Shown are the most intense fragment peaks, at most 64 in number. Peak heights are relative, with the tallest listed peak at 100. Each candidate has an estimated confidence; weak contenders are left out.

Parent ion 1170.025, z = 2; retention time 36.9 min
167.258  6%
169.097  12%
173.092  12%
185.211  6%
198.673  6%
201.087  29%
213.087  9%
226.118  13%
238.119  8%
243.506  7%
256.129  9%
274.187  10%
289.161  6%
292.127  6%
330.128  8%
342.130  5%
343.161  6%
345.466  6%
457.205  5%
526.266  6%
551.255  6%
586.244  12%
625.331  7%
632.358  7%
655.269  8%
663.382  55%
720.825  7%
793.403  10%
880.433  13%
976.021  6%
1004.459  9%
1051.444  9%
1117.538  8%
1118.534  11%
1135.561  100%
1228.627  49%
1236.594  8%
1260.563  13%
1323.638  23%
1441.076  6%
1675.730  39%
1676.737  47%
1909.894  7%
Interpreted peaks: {"y8": 793.403, "y9": 880.433, "y12": 1135.561, "y13": 1236.594, "y14": 1323.638, "b2": 201.087, "b3": 330.128, "y12-H2O": 1117.538, "y12-NH3": 1118.534, "a2": 173.092, "int(PAS-H2O)": 238.119, "int(PAS)": 256.129, "int(PASS)": 343.161, "int(PASSN)": 457.205, "int(PASSNE)": 586.244}
Best candidate: AEETPASSNESTPSASSSSSANKL
ID confidence: good
Elemental formula: C92H151N27O44
Theoretical neutral mass: 2338.0408 Da
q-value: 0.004
Species: Saccharomyces cerevisiae
Precursor neutral mass: 2338.035 Da
Peptide ends: one end was not made by the enzyme

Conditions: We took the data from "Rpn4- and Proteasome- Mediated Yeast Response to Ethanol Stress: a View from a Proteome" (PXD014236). The origin of the sample is Saccharomyces cerevisiae. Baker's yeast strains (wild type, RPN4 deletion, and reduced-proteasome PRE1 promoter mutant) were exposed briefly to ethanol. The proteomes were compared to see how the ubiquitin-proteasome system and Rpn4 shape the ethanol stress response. Conditions of this sample: medium: YPD. The proteins had been digested by trypsin. Acquisition was done on Q Exactive HF.